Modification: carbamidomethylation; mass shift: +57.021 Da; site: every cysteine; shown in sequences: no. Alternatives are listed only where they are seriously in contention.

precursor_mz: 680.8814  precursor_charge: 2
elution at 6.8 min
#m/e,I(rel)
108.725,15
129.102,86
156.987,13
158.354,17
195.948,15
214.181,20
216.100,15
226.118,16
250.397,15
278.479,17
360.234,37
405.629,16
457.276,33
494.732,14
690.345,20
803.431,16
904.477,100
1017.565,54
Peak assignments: y3 +KGR (360.234); y6 +TND (690.345); y7 +I (803.431); y8 +T (904.477); y9 +I (1017.565); b2 +TN (216.100); b4 +KI (457.276)
Possible identities:
#1 TNKITITNDKGR (99%)
Modifications: none; Monoisotopic mass: 1359.7470 Da; Share of listed intensity explained: 53%; Protein: Endoplasmic reticulum chaperone BIP (ASPBRDRAFT_54786, A0A1L9UND1); Species: Aspergillus brasiliensis; Residues whose order the peaks leave open: T1-N2, T7-D9, K10-R12

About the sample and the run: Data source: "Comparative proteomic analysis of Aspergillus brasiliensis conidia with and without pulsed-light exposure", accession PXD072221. Sample source (organism): Aspergillus brasiliensis CBS 101740. Conditions of this sample: strain: CBS 101740; material: conidia; treatment: pulsed light; dose: 1.24 J/cm2. Protease: trypsin. The mass spectrometer used for acquisition was Q Exactive HF.